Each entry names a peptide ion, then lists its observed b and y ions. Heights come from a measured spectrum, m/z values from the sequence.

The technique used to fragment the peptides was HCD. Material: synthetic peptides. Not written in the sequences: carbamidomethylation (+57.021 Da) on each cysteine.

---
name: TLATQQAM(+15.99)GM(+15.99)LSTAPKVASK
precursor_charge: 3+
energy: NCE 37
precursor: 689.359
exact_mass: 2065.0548
peak_list:
  - {mz: 147.113, intensity: 14, assignment: "y1"}
  - {mz: 215.139, intensity: 100, assignment: "b2"}
  - {mz: 234.145, intensity: 22, assignment: "y2"}
  - {mz: 286.176, intensity: 24, assignment: "b3"}
  - {mz: 305.182, intensity: 34, assignment: "y3"}
  - {mz: 315.203, intensity: 7, assignment: "y6 2+"}
  - {mz: 350.721, intensity: 2, assignment: "y7 2+"}
  - {mz: 387.224, intensity: 7, assignment: "b4"}
  - {mz: 404.250, intensity: 24, assignment: "y4"}
  - {mz: 444.761, intensity: 3, assignment: "y9 2+"}
  - {mz: 501.303, intensity: 7, assignment: "y10 2+"}
  - {mz: 532.345, intensity: 4, assignment: "y5"}
  - {mz: 603.332, intensity: 4, assignment: "y12 2+"}
  - {mz: 629.398, intensity: 84, assignment: "y6"}
  - {mz: 643.341, intensity: 3, assignment: "b6"}
  - {mz: 700.435, intensity: 24, assignment: "y7"}
  - {mz: 712.368, intensity: 6, assignment: "y14 2+"}
  - {mz: 714.378, intensity: 2, assignment: "b7"}
  - {mz: 801.483, intensity: 28, assignment: "y8"}
  - {mz: 888.515, intensity: 37, assignment: "y9"}
  - {mz: 918.435, intensity: 4, assignment: "b9"}
  - {mz: 960.482, intensity: 2, assignment: "b19 2+"}
  - {mz: 1001.599, intensity: 21, assignment: "y10"}
  - {mz: 1205.656, intensity: 10, assignment: "y12"}
  - {mz: 1352.691, intensity: 2, assignment: "y13"}
  - {mz: 1423.728, intensity: 4, assignment: "y14"}

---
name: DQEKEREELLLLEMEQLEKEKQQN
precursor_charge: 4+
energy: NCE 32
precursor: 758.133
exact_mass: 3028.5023
peak_list:
  - {mz: 133.061, intensity: 80, assignment: "y1"}
  - {mz: 244.093, intensity: 85, assignment: "b2"}
  - {mz: 261.119, intensity: 24, assignment: "y2"}
  - {mz: 373.135, intensity: 19, assignment: "b3"}
  - {mz: 387.709, intensity: 9, assignment: "y6 2+"}
  - {mz: 458.212, intensity: 11, assignment: "b7 2+"}
  - {mz: 508.772, intensity: 6, assignment: "y8 2+"}
  - {mz: 517.273, intensity: 11, assignment: "y4"}
  - {mz: 522.733, intensity: 33, assignment: "b8 2+"}
  - {mz: 572.801, intensity: 10, assignment: "y9 2+"}
  - {mz: 579.275, intensity: 58, assignment: "b9 2+"}
  - {mz: 635.817, intensity: 81, assignment: "b10 2+"}
  - {mz: 637.323, intensity: 15, assignment: "y10 2+"}
  - {mz: 646.315, intensity: 25, assignment: "y5"}
  - {mz: 692.359, intensity: 100, assignment: "b11 2+"}
  - {mz: 702.843, intensity: 21, assignment: "y11 2+"}
  - {mz: 748.901, intensity: 51, assignment: "b12 2+"}
  - {mz: 767.364, intensity: 34, assignment: "y12 2+"}
  - {mz: 774.410, intensity: 29, assignment: "y6"}
  - {mz: 813.423, intensity: 90, assignment: "b13 2+"}
  - {mz: 823.906, intensity: 43, assignment: "y13 2+"}
  - {mz: 878.943, intensity: 12, assignment: "b14 2+"}
  - {mz: 880.448, intensity: 29, assignment: "y14 2+"}
  - {mz: 881.118, intensity: 10, assignment: "b21 3+"}
  - {mz: 886.465, intensity: 38, assignment: "y21 3+"}
  - {mz: 903.453, intensity: 29, assignment: "y7"}
  - {mz: 923.804, intensity: 17, assignment: "b22 3+"}
  - {mz: 929.480, intensity: 30, assignment: "y22 3+"}
  - {mz: 936.990, intensity: 12, assignment: "y15 2+"}
  - {mz: 943.464, intensity: 13, assignment: "b15 2+"}
  - {mz: 1007.494, intensity: 11, assignment: "b16 2+"}
  - {mz: 1016.537, intensity: 21, assignment: "y8"}
  - {mz: 1128.557, intensity: 8, assignment: "b18 2+"}
  - {mz: 1157.543, intensity: 11, assignment: "b9"}
  - {mz: 1273.638, intensity: 14, assignment: "y10"}

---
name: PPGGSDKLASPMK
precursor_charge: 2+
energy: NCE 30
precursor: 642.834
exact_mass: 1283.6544
peak_list:
  - {mz: 147.113, intensity: 11, assignment: "y1"}
  - {mz: 195.113, intensity: 2, assignment: "b2"}
  - {mz: 278.153, intensity: 4, assignment: "y2"}
  - {mz: 375.206, intensity: 19, assignment: "y3"}
  - {mz: 455.735, intensity: 3, assignment: "b10 2+"}
  - {mz: 462.238, intensity: 7, assignment: "y4"}
  - {mz: 504.261, intensity: 3, assignment: "b11 2+"}
  - {mz: 511.215, intensity: 5, assignment: "b6"}
  - {mz: 533.275, intensity: 4, assignment: "y5"}
  - {mz: 545.782, intensity: 8, assignment: "y11 2+"}
  - {mz: 569.782, intensity: 10, assignment: "b12 2+"}
  - {mz: 594.308, intensity: 100, assignment: "y12 2+"}
  - {mz: 639.310, intensity: 4, assignment: "b7"}
  - {mz: 646.359, intensity: 1, assignment: "y6"}
  - {mz: 752.394, intensity: 2, assignment: "b8"}
  - {mz: 774.454, intensity: 7, assignment: "y7"}
  - {mz: 823.431, intensity: 4, assignment: "b9"}
  - {mz: 910.463, intensity: 16, assignment: "b10"}
  - {mz: 976.513, intensity: 1, assignment: "y9"}
  - {mz: 1033.535, intensity: 1, assignment: "y10"}
  - {mz: 1090.556, intensity: 9, assignment: "y11"}
  - {mz: 1138.556, intensity: 4, assignment: "b12"}
  - {mz: 1187.609, intensity: 16, assignment: "y12"}

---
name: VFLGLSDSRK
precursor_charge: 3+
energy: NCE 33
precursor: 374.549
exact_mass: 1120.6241
peak_list:
  - {mz: 147.113, intensity: 10, assignment: "y1"}
  - {mz: 195.627, intensity: 2, assignment: "y3 2+"}
  - {mz: 247.144, intensity: 11, assignment: "b2"}
  - {mz: 296.656, intensity: 8, assignment: "y5 2+"}
  - {mz: 353.198, intensity: 9, assignment: "y6 2+"}
  - {mz: 381.709, intensity: 24, assignment: "y7 2+"}
  - {mz: 390.246, intensity: 56, assignment: "y3"}
  - {mz: 438.251, intensity: 16, assignment: "y8 2+"}
  - {mz: 505.273, intensity: 18, assignment: "y4"}
  - {mz: 511.785, intensity: 4, assignment: "y9 2+"}
  - {mz: 592.305, intensity: 65, assignment: "y5"}
  - {mz: 705.389, intensity: 18, assignment: "y6"}
  - {mz: 762.410, intensity: 100, assignment: "y7"}
  - {mz: 875.495, intensity: 9, assignment: "y8"}

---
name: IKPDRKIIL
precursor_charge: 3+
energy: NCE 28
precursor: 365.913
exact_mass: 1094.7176
peak_list:
  - {mz: 132.102, intensity: 17, assignment: "y1"}
  - {mz: 242.186, intensity: 6, assignment: "b2"}
  - {mz: 245.186, intensity: 10, assignment: "y2"}
  - {mz: 305.687, intensity: 10, assignment: "b5 2+"}
  - {mz: 321.737, intensity: 5, assignment: "y5 2+"}
  - {mz: 369.735, intensity: 5, assignment: "b6 2+"}
  - {mz: 379.250, intensity: 1, assignment: "y6 2+"}
  - {mz: 426.277, intensity: 20, assignment: "b7 2+"}
  - {mz: 427.777, intensity: 100, assignment: "y7 2+"}
  - {mz: 454.266, intensity: 1, assignment: "b4"}
  - {mz: 482.819, intensity: 6, assignment: "b8 2+"}
  - {mz: 486.365, intensity: 1, assignment: "y4"}
  - {mz: 491.824, intensity: 37, assignment: "y8 2+"}
  - {mz: 610.367, intensity: 19, assignment: "b5"}
  - {mz: 642.466, intensity: 3, assignment: "y5"}
  - {mz: 738.462, intensity: 3, assignment: "b6"}
  - {mz: 757.493, intensity: 4, assignment: "y6"}
  - {mz: 851.546, intensity: 2, assignment: "b7"}
  - {mz: 854.546, intensity: 11, assignment: "y7"}

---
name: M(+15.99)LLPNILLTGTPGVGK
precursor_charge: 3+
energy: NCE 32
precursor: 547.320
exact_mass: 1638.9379
peak_list:
  - {mz: 147.113, intensity: 4, assignment: "y1"}
  - {mz: 204.134, intensity: 4, assignment: "y2"}
  - {mz: 261.127, intensity: 12, assignment: "b2"}
  - {mz: 303.203, intensity: 2, assignment: "y3"}
  - {mz: 374.211, intensity: 27, assignment: "b3"}
  - {mz: 457.277, intensity: 15, assignment: "y5"}
  - {mz: 558.325, intensity: 2, assignment: "y6"}
  - {mz: 585.307, intensity: 26, assignment: "b5"}
  - {mz: 615.346, intensity: 4, assignment: "y7"}
  - {mz: 698.391, intensity: 100, assignment: "b6"}
  - {mz: 716.394, intensity: 7, assignment: "y8"}
  - {mz: 811.475, intensity: 48, assignment: "b7"}
  - {mz: 829.478, intensity: 4, assignment: "y9"}
  - {mz: 924.559, intensity: 6, assignment: "b8"}

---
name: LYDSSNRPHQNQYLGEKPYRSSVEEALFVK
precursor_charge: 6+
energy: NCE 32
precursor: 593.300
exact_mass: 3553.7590
peak_list:
  - {mz: 147.113, intensity: 74, assignment: "y1"}
  - {mz: 197.128, intensity: 8, assignment: "y3 2+"}
  - {mz: 246.181, intensity: 47, assignment: "y2"}
  - {mz: 253.670, intensity: 2, assignment: "y4 2+"}
  - {mz: 277.155, intensity: 21, assignment: "b2"}
  - {mz: 392.182, intensity: 9, assignment: "b3"}
  - {mz: 393.250, intensity: 39, assignment: "y3"}
  - {mz: 400.191, intensity: 2, assignment: "b10 3+"}
  - {mz: 479.214, intensity: 6, assignment: "b4"}
  - {mz: 506.334, intensity: 17, assignment: "y4"}
  - {mz: 508.940, intensity: 11, assignment: "y13 3+"}
  - {mz: 535.754, intensity: 3, assignment: "b9 2+"}
  - {mz: 551.638, intensity: 5, assignment: "y14 3+"}
  - {mz: 577.371, intensity: 19, assignment: "y5"}
  - {mz: 599.784, intensity: 4, assignment: "b10 2+"}
  - {mz: 613.660, intensity: 7, assignment: "y16 3+"}
  - {mz: 651.354, intensity: 15, assignment: "y17 3+"}
  - {mz: 705.709, intensity: 8, assignment: "y18 3+"}
  - {mz: 706.413, intensity: 16, assignment: "y6"}
  - {mz: 720.834, intensity: 24, assignment: "b12 2+"}
  - {mz: 748.395, intensity: 18, assignment: "y19 3+"}
  - {mz: 762.906, intensity: 100, assignment: "y13 2+"}
  - {mz: 786.409, intensity: 9, assignment: "y20 3+"}
  - {mz: 802.366, intensity: 11, assignment: "b13 2+"}
  - {mz: 816.400, intensity: 23, assignment: "b20 3+"}
  - {mz: 826.954, intensity: 11, assignment: "y14 2+"}
  - {mz: 835.456, intensity: 12, assignment: "y7"}
  - {mz: 845.411, intensity: 5, assignment: "b21 3+"}
  - {mz: 887.419, intensity: 11, assignment: "b15 2+"}
  - {mz: 907.444, intensity: 8, assignment: "b23 3+"}
  - {mz: 950.458, intensity: 6, assignment: "b24 3+"}
  - {mz: 976.528, intensity: 14, assignment: "y17 2+"}
  - {mz: 1017.151, intensity: 5, assignment: "b26 3+"}
  - {mz: 1058.060, intensity: 8, assignment: "y18 2+"}

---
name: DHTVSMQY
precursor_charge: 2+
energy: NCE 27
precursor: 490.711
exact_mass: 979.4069
peak_list:
  - {mz: 182.081, intensity: 100, assignment: "y1"}
  - {mz: 253.093, intensity: 10, assignment: "b2"}
  - {mz: 310.140, intensity: 7, assignment: "y2"}
  - {mz: 354.141, intensity: 12, assignment: "b3"}
  - {mz: 453.209, intensity: 17, assignment: "b4"}
  - {mz: 540.241, intensity: 49, assignment: "b5"}
  - {mz: 671.282, intensity: 27, assignment: "b6"}
  - {mz: 799.340, intensity: 34, assignment: "b7"}

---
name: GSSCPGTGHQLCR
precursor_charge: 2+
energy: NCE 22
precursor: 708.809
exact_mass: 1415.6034
peak_list:
  - {mz: 175.119, intensity: 8, assignment: "y1"}
  - {mz: 335.150, intensity: 6, assignment: "y2"}
  - {mz: 392.123, intensity: 23, assignment: "b4"}
  - {mz: 448.234, intensity: 6, assignment: "y3"}
  - {mz: 513.251, intensity: 96, assignment: "y9 2+"}
  - {mz: 576.292, intensity: 9, assignment: "y4"}
  - {mz: 593.266, intensity: 45, assignment: "y10 2+"}
  - {mz: 636.782, intensity: 43, assignment: "y11 2+"}
  - {mz: 770.373, intensity: 22, assignment: "y6"}
  - {mz: 841.326, intensity: 5, assignment: "b9"}
  - {mz: 928.442, intensity: 5, assignment: "y8"}
  - {mz: 969.384, intensity: 13, assignment: "b10"}
  - {mz: 1025.495, intensity: 100, assignment: "y9"}
  - {mz: 1082.468, intensity: 13, assignment: "b11"}
  - {mz: 1242.499, intensity: 5, assignment: "b12"}

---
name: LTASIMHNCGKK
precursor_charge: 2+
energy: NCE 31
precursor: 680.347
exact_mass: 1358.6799
peak_list:
  - {mz: 147.113, intensity: 83, assignment: "y1"}
  - {mz: 215.139, intensity: 43, assignment: "b2"}
  - {mz: 332.229, intensity: 10, assignment: "y3"}
  - {mz: 372.185, intensity: 8, assignment: "y6 2+"}
  - {mz: 373.208, intensity: 31, assignment: "b4"}
  - {mz: 492.260, intensity: 20, assignment: "y4"}
  - {mz: 494.247, intensity: 15, assignment: "y8 2+"}
  - {mz: 537.763, intensity: 42, assignment: "y9 2+"}
  - {mz: 573.281, intensity: 78, assignment: "y10 2+"}
  - {mz: 606.303, intensity: 60, assignment: "y5"}
  - {mz: 623.805, intensity: 85, assignment: "y11 2+"}
  - {mz: 743.362, intensity: 77, assignment: "y6"}
  - {mz: 874.402, intensity: 100, assignment: "y7"}
  - {mz: 987.486, intensity: 34, assignment: "y8"}
  - {mz: 1028.465, intensity: 9, assignment: "b9"}
  - {mz: 1074.518, intensity: 46, assignment: "y9"}
  - {mz: 1085.487, intensity: 7, assignment: "b10"}
  - {mz: 1145.555, intensity: 49, assignment: "y10"}
  - {mz: 1213.582, intensity: 14, assignment: "b11"}

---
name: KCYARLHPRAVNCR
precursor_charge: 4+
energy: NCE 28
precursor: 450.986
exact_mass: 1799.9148
peak_list:
  - {mz: 175.119, intensity: 1, assignment: "y1"}
  - {mz: 289.133, intensity: 1, assignment: "b2"}
  - {mz: 394.882, intensity: 1, assignment: "b9 3+"}
  - {mz: 436.730, intensity: 4, assignment: "y7 2+"}
  - {mz: 450.583, intensity: 8, assignment: "y11 3+"}
  - {mz: 465.242, intensity: 2, assignment: "b7 2+"}
  - {mz: 504.937, intensity: 20, assignment: "y12 3+"}
  - {mz: 558.281, intensity: 100, assignment: "y13 3+"}
  - {mz: 561.801, intensity: 3, assignment: "y9 2+"}

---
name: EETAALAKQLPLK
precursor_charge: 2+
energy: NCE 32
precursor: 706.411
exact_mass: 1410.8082
peak_list:
  - {mz: 147.113, intensity: 54, assignment: "y1"}
  - {mz: 259.092, intensity: 37, assignment: "b2"}
  - {mz: 260.197, intensity: 15, assignment: "y2"}
  - {mz: 357.250, intensity: 100, assignment: "y3"}
  - {mz: 360.140, intensity: 19, assignment: "b3"}
  - {mz: 431.177, intensity: 11, assignment: "b4"}
  - {mz: 455.808, intensity: 10, assignment: "y8 2+"}
  - {mz: 470.334, intensity: 21, assignment: "y4"}
  - {mz: 491.326, intensity: 19, assignment: "y9 2+"}
  - {mz: 502.214, intensity: 24, assignment: "b5"}
  - {mz: 526.845, intensity: 17, assignment: "y10 2+"}
  - {mz: 577.369, intensity: 41, assignment: "y11 2+"}
  - {mz: 598.392, intensity: 13, assignment: "y5"}
  - {mz: 615.298, intensity: 12, assignment: "b6"}
  - {mz: 641.890, intensity: 8, assignment: "y12 2+"}
  - {mz: 686.336, intensity: 12, assignment: "b7"}
  - {mz: 726.487, intensity: 39, assignment: "y6"}
  - {mz: 797.524, intensity: 88, assignment: "y7"}
  - {mz: 910.608, intensity: 62, assignment: "y8"}
  - {mz: 942.489, intensity: 17, assignment: "b9"}
  - {mz: 981.646, intensity: 43, assignment: "y9"}
  - {mz: 1052.683, intensity: 25, assignment: "y10"}
  - {mz: 1055.573, intensity: 23, assignment: "b10"}
  - {mz: 1153.730, intensity: 24, assignment: "y11"}

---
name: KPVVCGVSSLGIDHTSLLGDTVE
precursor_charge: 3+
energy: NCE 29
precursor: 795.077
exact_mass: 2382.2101
peak_list:
  - {mz: 148.060, intensity: 100, assignment: "y1"}
  - {mz: 226.155, intensity: 11, assignment: "b2"}
  - {mz: 247.129, intensity: 59, assignment: "y2"}
  - {mz: 325.223, intensity: 11, assignment: "b3"}
  - {mz: 348.177, intensity: 4, assignment: "y3"}
  - {mz: 424.292, intensity: 9, assignment: "b4"}
  - {mz: 542.795, intensity: 5, assignment: "b11 2+"}
  - {mz: 584.323, intensity: 5, assignment: "b5"}
  - {mz: 633.309, intensity: 8, assignment: "y6"}
  - {mz: 725.380, intensity: 16, assignment: "b14 2+"}
  - {mz: 740.412, intensity: 13, assignment: "b7"}
  - {mz: 746.393, intensity: 12, assignment: "y7"}
  - {mz: 775.903, intensity: 20, assignment: "b15 2+"}
  - {mz: 819.419, intensity: 43, assignment: "b16 2+"}
  - {mz: 827.444, intensity: 6, assignment: "b8"}
  - {mz: 875.961, intensity: 77, assignment: "b17 2+"}
  - {mz: 900.455, intensity: 6, assignment: "y18 2+"}
  - {mz: 914.476, intensity: 15, assignment: "b9"}
  - {mz: 932.503, intensity: 81, assignment: "b18 2+"}
  - {mz: 961.014, intensity: 28, assignment: "b19 2+"}
  - {mz: 1018.528, intensity: 69, assignment: "b20 2+"}
  - {mz: 1027.560, intensity: 16, assignment: "b10"}
  - {mz: 1069.052, intensity: 50, assignment: "b21 2+"}
  - {mz: 1071.532, intensity: 10, assignment: "y10"}
  - {mz: 1084.582, intensity: 9, assignment: "b11"}
  - {mz: 1118.586, intensity: 18, assignment: "b22 2+"}
  - {mz: 1128.065, intensity: 10, assignment: "y22 2+"}